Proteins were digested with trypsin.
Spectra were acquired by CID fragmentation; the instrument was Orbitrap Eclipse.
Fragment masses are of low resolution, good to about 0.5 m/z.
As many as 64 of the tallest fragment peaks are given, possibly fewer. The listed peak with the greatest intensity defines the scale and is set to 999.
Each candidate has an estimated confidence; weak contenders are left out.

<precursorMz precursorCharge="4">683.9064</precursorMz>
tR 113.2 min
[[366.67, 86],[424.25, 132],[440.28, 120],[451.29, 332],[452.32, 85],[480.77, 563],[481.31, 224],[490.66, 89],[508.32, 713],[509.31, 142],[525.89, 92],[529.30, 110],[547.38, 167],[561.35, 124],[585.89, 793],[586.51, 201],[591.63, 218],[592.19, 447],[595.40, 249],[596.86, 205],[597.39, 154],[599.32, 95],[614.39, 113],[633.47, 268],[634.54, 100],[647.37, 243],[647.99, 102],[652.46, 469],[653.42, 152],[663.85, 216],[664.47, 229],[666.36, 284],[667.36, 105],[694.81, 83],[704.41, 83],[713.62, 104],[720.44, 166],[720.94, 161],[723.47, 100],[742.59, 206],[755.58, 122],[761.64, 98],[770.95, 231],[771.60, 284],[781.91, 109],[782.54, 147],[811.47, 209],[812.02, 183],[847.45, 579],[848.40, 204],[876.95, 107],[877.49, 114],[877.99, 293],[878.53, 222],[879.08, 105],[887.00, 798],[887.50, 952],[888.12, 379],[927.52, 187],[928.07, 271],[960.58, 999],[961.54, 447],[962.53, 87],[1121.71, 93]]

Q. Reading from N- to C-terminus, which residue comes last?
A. That is lysine (K).

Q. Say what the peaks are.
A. y1 +K(tmtpro) = 451.29, y2 +G = 508.32, y3 +S = 595.40, y4 +G = 652.46, y5 +A = 723.47, y7++ +GV = 440.28, y10++ +VIT = 596.86, y11++ +T = 647.37, y14++ +GVL = 781.91, y16++ +PL = 887.50, b3 +(tmtpro)-NVD = 633.47, b5 +VD = 847.45, b6 +I = 960.58, b8++ +PL = 585.89, b11++ +GVL = 720.44, b12++ +T = 770.95, b14++ +VI = 876.95, b15++ +T = 927.52, a4 or y12++ = 704.41, y1 13C = 452.32, y2 13C = 509.31, b3 13C = 634.54, y4 13C = 653.42, b5 13C = 848.40, b6 13C = 961.54

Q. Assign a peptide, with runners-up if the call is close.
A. (tmtpro)-NVDVDIPLGVLTVITGVAGSGK(tmtpro)
Chance of being right: 0.99

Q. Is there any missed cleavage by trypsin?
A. None.

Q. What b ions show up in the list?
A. b3, b5, b6, b8, b11, b12, b14 and b15.

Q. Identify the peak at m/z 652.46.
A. The peak at m/z 652.46 belongs to y4, i.e. the last 4 residues (GSGK), charge 1+.